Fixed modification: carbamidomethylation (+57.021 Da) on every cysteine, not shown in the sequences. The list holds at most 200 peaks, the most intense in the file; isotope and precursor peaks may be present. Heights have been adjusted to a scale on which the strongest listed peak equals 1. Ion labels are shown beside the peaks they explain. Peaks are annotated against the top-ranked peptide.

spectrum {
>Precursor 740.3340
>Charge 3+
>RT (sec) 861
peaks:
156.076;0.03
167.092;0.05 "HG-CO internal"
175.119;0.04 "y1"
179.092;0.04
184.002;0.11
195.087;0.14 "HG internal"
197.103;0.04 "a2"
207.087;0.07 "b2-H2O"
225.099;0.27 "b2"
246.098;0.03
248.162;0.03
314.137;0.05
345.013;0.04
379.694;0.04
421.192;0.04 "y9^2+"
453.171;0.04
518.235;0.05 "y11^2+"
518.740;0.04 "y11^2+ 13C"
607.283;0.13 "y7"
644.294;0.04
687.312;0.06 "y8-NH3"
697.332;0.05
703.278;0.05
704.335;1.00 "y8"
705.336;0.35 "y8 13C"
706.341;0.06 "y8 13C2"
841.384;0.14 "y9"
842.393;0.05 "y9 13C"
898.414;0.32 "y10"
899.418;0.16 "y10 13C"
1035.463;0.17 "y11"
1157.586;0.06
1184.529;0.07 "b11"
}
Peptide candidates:
- HSTSQEGQDTIHGHPGSSSGGR (probable)
Formula: C87H135N33O36 | Mass error: +2.4 ppm | Share of listed intensity explained: 84% | Bonds covered: 7 of 21 | Source protein: Filaggrin (FLG, P20930) | Position in protein: 2452-2473 | Observed mass: 2217.980 Da | Stretches of unproven order: H1-S2, T3-I11, G16-G21

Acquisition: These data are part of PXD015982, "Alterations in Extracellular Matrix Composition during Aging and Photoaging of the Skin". The analysed material came from Homo sapiens. The digesting enzyme was trypsin. The mass spectrometer was LTQ Orbitrap Velos.